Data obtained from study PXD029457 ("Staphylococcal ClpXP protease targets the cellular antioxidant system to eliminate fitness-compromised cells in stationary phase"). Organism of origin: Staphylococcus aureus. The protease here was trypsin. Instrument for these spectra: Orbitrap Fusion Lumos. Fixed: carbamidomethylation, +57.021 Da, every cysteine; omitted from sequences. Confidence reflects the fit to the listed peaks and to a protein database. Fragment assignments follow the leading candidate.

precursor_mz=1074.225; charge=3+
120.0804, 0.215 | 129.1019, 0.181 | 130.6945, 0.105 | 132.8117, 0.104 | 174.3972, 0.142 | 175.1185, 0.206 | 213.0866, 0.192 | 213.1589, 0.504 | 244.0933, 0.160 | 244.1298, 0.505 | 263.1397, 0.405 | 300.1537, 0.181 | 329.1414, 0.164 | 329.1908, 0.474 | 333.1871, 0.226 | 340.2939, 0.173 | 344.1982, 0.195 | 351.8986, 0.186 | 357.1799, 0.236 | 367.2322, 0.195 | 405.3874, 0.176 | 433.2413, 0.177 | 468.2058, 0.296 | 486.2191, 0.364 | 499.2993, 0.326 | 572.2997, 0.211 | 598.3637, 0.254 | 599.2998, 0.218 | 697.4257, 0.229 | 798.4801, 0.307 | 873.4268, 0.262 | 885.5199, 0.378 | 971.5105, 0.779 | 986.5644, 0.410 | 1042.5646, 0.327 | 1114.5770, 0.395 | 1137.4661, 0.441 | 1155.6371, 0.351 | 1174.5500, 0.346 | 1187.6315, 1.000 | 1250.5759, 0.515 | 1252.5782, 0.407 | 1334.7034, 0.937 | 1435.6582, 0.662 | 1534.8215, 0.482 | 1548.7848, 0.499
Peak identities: y(1) (175.1185), y(3) (329.1908), y(5) (499.2993), y(6) (598.3637), y(7) (697.4257), y(8) (798.4801), y(9) (885.5199), y(10) (986.5644), y(12) (1187.6315), y(13) (1334.7034), y(15) (1534.8215), b(2) (213.1589), b(3) (344.1982), b(11) (1114.5770), internal-EN (244.0933), internal-ENEI (486.2191), immonium F (120.0804)
Putative peptide: VLMIFGPEGGLSENEISLFSNTSTVVGLGPR [90%]
Modifications: none
Calculated monoisotopic mass: 3219.6486 Da
Explained intensity: 44%
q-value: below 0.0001
Measured neutral mass: 3219.653 Da